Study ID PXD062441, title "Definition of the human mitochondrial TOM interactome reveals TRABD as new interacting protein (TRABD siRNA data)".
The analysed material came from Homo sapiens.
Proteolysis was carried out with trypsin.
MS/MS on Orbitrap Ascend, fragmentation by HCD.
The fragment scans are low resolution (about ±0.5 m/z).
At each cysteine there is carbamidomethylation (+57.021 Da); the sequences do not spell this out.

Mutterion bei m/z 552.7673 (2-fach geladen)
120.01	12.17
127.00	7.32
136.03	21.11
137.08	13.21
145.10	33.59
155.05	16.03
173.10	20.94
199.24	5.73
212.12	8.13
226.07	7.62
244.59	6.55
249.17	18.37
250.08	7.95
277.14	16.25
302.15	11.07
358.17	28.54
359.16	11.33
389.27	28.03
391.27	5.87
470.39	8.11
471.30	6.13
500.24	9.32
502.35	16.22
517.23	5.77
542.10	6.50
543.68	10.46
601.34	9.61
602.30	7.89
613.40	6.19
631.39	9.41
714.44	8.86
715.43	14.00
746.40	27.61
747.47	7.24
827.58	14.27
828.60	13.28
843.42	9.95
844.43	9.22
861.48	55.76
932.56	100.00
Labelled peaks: y2 at 302.15; y3 at 389.27; y4 at 502.35; y5 at 631.39; y6 at 746.40; y7 at 861.48; y8 at 932.56; y9^2 at 517.23; b2 at 173.10; b4 at 359.16; y5-18 at 613.40; y7-18 at 843.42; b3-18 at 226.07; a2 at 145.10; y1 or b2-18 at 155.05; parent-18^2 at 543.68; immonium F at 120.01; y6 M+1 at 747.47
Rank 1: ATADDELSFK[+8.0142]
Conf.: secure
Modifications: a heavy SILAC label on K10; Formula: C41[13C]6H73N9[15N]2O19; Bonds covered: 8 of 9; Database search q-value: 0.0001; Stretches of unproven order: F9-K10